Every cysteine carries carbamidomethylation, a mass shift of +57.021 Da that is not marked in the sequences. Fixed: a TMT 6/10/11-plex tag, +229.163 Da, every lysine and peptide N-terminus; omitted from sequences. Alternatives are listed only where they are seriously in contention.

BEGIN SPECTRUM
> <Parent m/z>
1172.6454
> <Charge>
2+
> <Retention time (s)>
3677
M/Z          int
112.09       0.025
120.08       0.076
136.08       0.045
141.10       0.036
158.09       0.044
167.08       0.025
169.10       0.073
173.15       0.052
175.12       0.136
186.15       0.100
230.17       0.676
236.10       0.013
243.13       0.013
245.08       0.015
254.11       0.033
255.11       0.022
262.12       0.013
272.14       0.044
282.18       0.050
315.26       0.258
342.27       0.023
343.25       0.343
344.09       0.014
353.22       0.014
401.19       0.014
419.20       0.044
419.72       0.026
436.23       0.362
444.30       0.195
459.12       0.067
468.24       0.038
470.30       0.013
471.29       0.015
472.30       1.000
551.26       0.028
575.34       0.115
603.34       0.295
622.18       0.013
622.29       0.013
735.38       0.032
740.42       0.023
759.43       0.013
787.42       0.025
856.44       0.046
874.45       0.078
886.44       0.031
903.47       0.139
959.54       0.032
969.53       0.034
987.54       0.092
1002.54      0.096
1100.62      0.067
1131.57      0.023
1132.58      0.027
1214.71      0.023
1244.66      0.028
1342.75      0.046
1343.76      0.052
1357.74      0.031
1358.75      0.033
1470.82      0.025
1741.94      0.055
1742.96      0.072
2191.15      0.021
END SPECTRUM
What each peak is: 112.09 is imm R-NH3, 120.08 is imm F, 141.10 is int PA-CO, 158.09 is y1-NH3, 169.10 is int PA, 175.12 is y1, 230.17 is tag ion, 243.13 is int LE, 262.12 is int FN, 272.14 is y2-NH3, 282.18 is int PAL, 315.26 is a1, 343.25 is b1, 353.22 is int PALA, 419.20 is y3-NH3, 436.23 is y3, 444.30 is a2, 468.24 is int PALAD, 472.30 is b2, 551.26 is y4, 575.34 is a3, 603.34 is b3, 622.29 is y5, 735.38 is y6, 759.43 is a5, 787.42 is b5, 856.44 is b6-H2O, 874.45 is b6, 886.44 is y8-NH3, 903.47 is y8, 959.54 is a7, 969.53 is b7-H2O, 987.54 is b7, 1002.54 is y9, 1100.62 is b8, 1131.57 is y10, 1132.58 is y10 M+1, 1244.66 is y11, 1342.75 is b10, 1343.76 is b10 M+1, 1357.74 is y12, 1358.75 is y12 M+1, 1470.82 is y13, 1741.94 is y16, 1742.96 is y16 M+1
Best hit: LEMPSSLLLEVPALADFNR 99%
Share of listed intensity explained: 90%; Source protein: Dystrophin (Dmd, P11531); Location: 2452-2470; Species: Mus musculus

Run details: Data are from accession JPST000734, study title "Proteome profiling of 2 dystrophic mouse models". The origin of the sample is Mus musculus. Conditions of this sample: strain: C57BL/6 background; material: tibialis anterior muscle; health: mixed: healthy and Duchenne muscular dystrophy models; multiplexed genotypes: wild type, mdx, mdx52 (3 mice each); fraction: IEF fraction 22. Peptides were generated by digestion with trypsin. Instrument and fragmentation method: Q Exactive, HCD.